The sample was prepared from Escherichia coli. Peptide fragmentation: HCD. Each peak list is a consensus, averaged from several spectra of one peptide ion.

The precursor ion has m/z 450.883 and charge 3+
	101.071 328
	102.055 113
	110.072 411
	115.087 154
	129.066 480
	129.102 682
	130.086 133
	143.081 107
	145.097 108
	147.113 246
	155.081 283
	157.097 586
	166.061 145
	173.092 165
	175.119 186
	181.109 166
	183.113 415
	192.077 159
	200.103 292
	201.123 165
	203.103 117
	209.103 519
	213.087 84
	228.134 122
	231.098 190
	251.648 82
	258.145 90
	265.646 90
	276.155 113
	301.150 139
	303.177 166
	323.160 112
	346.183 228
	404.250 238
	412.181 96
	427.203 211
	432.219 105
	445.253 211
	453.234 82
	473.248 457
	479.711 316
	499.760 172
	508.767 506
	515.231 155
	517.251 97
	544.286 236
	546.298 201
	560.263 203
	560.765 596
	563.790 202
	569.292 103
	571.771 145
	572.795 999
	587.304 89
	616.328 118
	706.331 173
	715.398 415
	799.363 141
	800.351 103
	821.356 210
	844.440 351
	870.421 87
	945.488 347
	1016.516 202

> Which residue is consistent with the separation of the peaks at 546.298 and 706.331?
With a residue mass of 160.031, cysteine (C) with carbamidomethylation matches the gap of 160.033.

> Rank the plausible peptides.
AHIAHDC[Carbamidomethyl]TVGNR
Posterior probability: 99%

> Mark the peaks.
209.103	b2
110.072	Imm-H
479.711	y8++
346.183	y3
445.253	y4
427.203	y11+++
821.356	y7
546.298	y5
175.119	y1
706.331	y6
181.109	a2
515.231	y9++
571.771	y10++
323.160	b6++
265.646	b5++
258.145	int(TVG)